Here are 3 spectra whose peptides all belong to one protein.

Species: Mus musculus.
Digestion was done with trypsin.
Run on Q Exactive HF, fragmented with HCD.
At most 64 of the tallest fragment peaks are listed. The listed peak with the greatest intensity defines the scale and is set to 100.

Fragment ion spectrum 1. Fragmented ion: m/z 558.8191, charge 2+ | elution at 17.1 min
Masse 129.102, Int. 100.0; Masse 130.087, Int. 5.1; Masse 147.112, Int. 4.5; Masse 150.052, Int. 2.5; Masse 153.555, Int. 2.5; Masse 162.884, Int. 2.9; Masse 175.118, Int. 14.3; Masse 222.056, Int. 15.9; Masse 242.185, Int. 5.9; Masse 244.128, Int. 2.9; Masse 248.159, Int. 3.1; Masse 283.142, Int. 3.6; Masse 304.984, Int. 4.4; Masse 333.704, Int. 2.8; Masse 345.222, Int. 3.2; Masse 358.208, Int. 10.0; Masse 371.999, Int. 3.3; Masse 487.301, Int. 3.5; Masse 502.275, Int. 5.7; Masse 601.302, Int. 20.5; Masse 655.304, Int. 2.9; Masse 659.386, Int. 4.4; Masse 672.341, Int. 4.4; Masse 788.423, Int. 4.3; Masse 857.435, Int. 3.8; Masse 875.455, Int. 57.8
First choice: LKSETAAAAVR
Chance of being right: 99%
Explained peaks: 175.12 [y(1)], 345.22 [y(3)], 487.30 [y(5)], 659.39 [y(7)], 788.42 [y(8)], 875.46 [y(9)], 502.28 [y(10)(2+)], 242.19 [b(2)], 857.44 [y(9)-18], 244.13 [internal-TAA]

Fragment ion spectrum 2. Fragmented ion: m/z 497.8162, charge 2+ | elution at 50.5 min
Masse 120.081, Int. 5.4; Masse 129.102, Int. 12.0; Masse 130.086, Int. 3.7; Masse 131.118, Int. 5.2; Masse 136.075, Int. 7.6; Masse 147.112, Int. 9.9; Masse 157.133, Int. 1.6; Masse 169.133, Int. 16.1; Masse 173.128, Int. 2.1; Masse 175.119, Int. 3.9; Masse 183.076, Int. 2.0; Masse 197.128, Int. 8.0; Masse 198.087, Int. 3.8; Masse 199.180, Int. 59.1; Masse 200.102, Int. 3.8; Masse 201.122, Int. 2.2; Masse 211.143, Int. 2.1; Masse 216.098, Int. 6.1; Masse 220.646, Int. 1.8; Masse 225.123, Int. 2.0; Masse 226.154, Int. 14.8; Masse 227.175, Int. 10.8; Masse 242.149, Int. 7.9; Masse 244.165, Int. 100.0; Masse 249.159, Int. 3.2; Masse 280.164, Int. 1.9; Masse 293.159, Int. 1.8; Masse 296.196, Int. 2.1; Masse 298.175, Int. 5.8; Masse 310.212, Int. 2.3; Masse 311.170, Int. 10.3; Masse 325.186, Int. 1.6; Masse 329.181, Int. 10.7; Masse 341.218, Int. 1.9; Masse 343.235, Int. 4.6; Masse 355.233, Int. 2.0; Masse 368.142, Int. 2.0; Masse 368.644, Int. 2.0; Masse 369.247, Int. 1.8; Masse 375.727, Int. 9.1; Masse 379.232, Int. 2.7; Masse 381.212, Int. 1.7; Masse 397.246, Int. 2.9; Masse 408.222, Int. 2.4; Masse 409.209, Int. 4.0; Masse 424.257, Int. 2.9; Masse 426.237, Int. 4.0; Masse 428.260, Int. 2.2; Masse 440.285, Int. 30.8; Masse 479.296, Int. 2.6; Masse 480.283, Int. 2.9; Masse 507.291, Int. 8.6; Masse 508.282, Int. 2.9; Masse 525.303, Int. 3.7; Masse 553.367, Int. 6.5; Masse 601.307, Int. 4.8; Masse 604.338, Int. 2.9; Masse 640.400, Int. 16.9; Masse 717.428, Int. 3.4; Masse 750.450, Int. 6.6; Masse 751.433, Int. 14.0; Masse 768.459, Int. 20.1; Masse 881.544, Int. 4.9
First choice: LLQSLPVPK
Chance of being right: 99%
Explained peaks: 147.11 [y(1)], 244.17 [y(2)], 343.24 [y(3)], 440.29 [y(4)], 220.65 [y(4)(2+)], 553.37 [y(5)], 640.40 [y(6)], 768.46 [y(7)], 881.54 [y(8)], 227.18 [b(2)], 355.23 [b(3)], 129.10 [y(1)-18], 130.09 [y(1)-17], 226.15 [y(2)-18], 750.45 [y(7)-18], 751.43 [y(7)-17], 375.73 [y(7)-18(2+)], 424.26 [b(4)-18], 199.18 [a(2)], 169.13 [internal-PV-28], 173.13 [internal-SL-28], 197.13 [internal-PV], 198.09 [internal-QS-18], 201.12 [internal-SL], 211.14 [internal-LP], 216.10 [internal-QS], 242.15 [internal-LQ], 280.16 [internal-SLP-18], 298.18 [internal-SLP], 310.21 [internal-LPV], 311.17 [internal-LQS-18], 329.18 [internal-LQS], 397.25 [internal-SLPV], 426.24 [internal-QSLP]

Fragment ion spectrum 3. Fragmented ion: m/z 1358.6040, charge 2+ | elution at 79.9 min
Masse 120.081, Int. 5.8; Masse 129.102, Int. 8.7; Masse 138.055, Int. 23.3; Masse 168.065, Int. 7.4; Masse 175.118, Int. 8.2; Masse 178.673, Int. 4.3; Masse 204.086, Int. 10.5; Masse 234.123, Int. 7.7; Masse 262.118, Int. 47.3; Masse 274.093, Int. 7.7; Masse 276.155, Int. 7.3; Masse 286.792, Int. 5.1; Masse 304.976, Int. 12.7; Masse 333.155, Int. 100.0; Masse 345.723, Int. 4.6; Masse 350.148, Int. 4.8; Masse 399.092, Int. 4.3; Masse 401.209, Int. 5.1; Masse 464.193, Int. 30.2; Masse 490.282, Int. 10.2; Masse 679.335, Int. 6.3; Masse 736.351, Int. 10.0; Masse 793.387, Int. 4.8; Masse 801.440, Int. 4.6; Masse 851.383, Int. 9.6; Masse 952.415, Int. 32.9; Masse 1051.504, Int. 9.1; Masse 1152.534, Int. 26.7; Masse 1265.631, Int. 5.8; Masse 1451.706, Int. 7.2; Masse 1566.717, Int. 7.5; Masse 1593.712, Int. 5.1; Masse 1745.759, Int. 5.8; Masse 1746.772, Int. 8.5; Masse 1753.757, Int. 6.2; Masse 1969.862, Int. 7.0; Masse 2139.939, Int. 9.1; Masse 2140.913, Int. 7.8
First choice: NFAMIGLGC[+57.0215]GEDGEITVTDMDTIEK
Chance of being right: 99%
Explained peaks: 276.16 [y(2)], 490.28 [y(4)], 736.35 [y(6)], 851.38 [y(7)], 952.42 [y(8)], 1051.50 [y(9)], 1152.53 [y(10)], 1265.63 [y(11)], 1451.71 [y(13)], 1566.72 [y(14)], 1969.86 [y(18)], 2139.94 [y(20)], 262.12 [b(2)], 333.16 [b(3)], 464.19 [b(4)], 129.10 [y(1)-18], 1746.77 [b(17)-18], 234.12 [a(2)], 120.08 [imm F]

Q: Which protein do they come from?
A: Ubiquitin-like modifier-activating enzyme 1 Y (Uba1y, P31254).

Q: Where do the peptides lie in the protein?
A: NFAMIGLGCGEDGEITVTDMDTIEK (485-509), LKSETAAAAVR (526-536), LLQSLPVPK (789-797).

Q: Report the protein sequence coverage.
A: The protein has 1058 residues and they cover 45 of them (4%).